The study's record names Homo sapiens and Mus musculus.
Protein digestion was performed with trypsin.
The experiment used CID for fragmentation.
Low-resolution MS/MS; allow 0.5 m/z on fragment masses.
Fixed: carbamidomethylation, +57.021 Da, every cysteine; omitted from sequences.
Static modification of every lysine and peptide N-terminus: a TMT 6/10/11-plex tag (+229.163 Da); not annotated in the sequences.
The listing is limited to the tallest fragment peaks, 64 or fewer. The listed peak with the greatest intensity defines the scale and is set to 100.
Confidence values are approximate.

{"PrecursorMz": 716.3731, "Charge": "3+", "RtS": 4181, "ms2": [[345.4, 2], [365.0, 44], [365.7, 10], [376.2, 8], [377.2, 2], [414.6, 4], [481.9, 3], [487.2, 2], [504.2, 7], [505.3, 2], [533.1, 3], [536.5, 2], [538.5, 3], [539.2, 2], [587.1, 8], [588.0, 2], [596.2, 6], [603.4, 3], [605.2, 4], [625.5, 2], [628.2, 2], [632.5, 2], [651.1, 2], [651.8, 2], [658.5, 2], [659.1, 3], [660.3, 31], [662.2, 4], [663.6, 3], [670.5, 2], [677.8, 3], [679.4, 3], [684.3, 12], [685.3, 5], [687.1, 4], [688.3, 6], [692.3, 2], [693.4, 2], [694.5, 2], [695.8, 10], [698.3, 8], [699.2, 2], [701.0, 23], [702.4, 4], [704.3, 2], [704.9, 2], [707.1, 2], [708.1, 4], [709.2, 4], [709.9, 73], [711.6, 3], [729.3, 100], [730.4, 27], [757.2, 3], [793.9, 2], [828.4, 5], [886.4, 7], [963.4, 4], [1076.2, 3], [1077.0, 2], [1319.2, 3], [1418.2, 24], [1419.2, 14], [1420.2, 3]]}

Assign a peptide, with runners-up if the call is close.
SSEEGPM(+15.99)LDQVPQQK
Estimated confidence: 0.99

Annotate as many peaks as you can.
365.0 = y4++ | 414.6 = y5++ | 504.2 = y2 | 505.3 = y2 13C | 533.1 = b3 | 587.1 = b9-H2O++ | 596.2 = b9++ | 660.3 = b10++ | 662.2 = b4 | 701.0 = b11-H2O++ | 709.9 = b11++ | 729.3 = y4 | 730.4 = y4 13C | 828.4 = y5 | 886.4 = b14++ | 963.4 = b7 | 1076.2 = b8

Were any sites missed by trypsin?
No missed sites.